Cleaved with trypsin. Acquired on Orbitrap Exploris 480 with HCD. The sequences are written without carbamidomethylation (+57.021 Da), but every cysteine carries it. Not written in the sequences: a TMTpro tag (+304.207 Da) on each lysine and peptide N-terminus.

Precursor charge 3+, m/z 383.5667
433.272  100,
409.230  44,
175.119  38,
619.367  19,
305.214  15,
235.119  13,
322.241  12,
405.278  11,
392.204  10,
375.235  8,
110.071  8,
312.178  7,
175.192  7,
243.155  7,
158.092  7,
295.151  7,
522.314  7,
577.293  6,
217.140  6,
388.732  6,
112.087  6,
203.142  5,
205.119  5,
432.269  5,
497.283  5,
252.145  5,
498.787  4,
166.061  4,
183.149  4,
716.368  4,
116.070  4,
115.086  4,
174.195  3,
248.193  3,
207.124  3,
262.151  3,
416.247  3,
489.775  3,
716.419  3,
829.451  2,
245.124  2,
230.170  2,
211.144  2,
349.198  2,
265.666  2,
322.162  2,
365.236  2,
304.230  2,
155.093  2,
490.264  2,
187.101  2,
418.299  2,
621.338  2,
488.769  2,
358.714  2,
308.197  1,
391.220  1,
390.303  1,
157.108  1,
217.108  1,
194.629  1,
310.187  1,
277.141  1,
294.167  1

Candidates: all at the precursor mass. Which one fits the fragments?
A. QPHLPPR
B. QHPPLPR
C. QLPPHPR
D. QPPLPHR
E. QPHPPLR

Candidate D. Per candidate, the matched b and y ions number 6 for A, 4 for B, 6 for C, 10 for D and 6 for E.

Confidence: confident, 99%
Matched peaks:
mz,ion
175.119,y1
312.178,y2
409.230,y3
205.119,y3^2
522.314,y4
619.367,y5
310.187,y5^2
716.419,y6
358.714,y6^2
433.272,b1
157.108,y1-18
158.092,y1-17
294.167,y2-18
295.151,y2-17
391.220,y3-18
392.204,y3-17
405.278,a1
183.149,int. PL-28
207.124,int. PH-28
211.144,int. PL
235.119,int. PH
308.197,int. PPL
110.071,immonium H
112.087,immonium R-17
305.214,intact tag